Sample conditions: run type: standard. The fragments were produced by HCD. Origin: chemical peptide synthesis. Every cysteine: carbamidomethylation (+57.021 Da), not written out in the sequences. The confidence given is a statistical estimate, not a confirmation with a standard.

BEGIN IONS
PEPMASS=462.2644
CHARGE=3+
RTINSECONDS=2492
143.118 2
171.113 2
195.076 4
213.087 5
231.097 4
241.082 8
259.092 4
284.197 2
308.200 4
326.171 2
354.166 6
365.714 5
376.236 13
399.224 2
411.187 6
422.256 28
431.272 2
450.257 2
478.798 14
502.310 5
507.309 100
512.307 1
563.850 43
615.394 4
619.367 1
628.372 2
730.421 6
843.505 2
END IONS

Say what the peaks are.
y3 +QRK: 431.27
y4 +A: 502.31
y5 +L: 615.39
y5^2+: 308.20
y6 +D: 730.42
y6^2+: 365.71
y7 +L: 843.51
y7^2+: 422.26
y8^2+ +L: 478.80
y9^2+ +G: 507.31
y10^2+ +L: 563.85
y10^3+: 376.24
y11^2+ +E: 628.37
b2 +EE: 259.09
y11-H2O^2+: 619.37
b2-H2O: 241.08
b3-H2O: 354.17
b4-H2O: 411.19
a2: 231.10
internal-LG-CO: 143.12
internal-LG: 171.11
internal-LGL: 284.20
internal-GLLD: 399.22

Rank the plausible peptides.
1. EELGLLDLAQRK - secure, 99%